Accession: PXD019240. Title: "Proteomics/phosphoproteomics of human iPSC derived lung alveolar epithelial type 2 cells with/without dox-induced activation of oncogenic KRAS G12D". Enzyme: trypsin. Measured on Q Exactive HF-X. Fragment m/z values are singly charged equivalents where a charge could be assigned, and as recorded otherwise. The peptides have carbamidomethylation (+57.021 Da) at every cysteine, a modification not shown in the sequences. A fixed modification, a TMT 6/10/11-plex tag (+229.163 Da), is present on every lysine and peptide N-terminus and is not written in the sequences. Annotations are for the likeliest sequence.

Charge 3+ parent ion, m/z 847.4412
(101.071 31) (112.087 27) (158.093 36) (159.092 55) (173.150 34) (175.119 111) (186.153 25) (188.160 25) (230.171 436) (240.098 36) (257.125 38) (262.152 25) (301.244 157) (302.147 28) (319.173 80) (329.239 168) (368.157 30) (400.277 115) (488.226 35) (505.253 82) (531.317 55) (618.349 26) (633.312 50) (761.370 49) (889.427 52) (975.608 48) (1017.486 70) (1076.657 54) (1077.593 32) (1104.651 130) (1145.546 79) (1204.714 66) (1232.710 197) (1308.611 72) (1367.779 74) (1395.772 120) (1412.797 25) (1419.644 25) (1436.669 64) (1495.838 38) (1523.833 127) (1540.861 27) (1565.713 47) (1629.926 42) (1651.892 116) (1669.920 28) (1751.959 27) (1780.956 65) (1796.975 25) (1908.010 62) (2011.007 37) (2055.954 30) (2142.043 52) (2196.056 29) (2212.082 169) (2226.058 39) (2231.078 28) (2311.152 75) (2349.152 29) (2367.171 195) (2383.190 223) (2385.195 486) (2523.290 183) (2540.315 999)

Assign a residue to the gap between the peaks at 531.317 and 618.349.
Gap 87.032: serine (S), residue mass 87.032.

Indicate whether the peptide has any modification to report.
Nope.

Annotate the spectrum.
175.119 (y1 +R) | 262.152 (y2 +S) | 319.173 (y3 +G) | 505.253 (y4 +W) | 633.312 (y5 +Q) | 761.370 (y6 +Q) | 889.427 (y7 +Q) | 1017.486 (y8 +Q) | 1145.546 (y9 +Q) | 1308.611 (y10 +Y) | 1436.669 (y11 +Q) | 1565.713 (y12 +E) | 2212.082 (y16) | 329.239 (b1 +V) | 400.277 (b2 +A) | 531.317 (b3 +M) | 618.349 (b4 +S) | 975.608 (b5 +K) | 1104.651 (b6 +E) | 1232.710 (b7 +Q) | 1395.772 (b8 +Y) | 1523.833 (b9 +Q) | 1651.892 (b10 +Q) | 1908.010 (b12 +QQ) | 158.093 (y1-NH3) | 302.147 (y3-NH3) | 488.226 (y4-NH3) | 1419.644 (y11-NH3) | 301.244 (a1) | 1076.657 (a6) | 1204.714 (a7) | 1367.779 (a8) | 1495.838 (a9) | 2540.315 (precursor) | 257.125 (int(QQ)) | 101.071 (Imm-Q) | 112.087 (Imm-R-NH3) | 159.092 (Imm-W) | 230.171 (cleaved tag)

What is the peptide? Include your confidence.
VAMSKEQYQQQQQWGSR - confident, 99%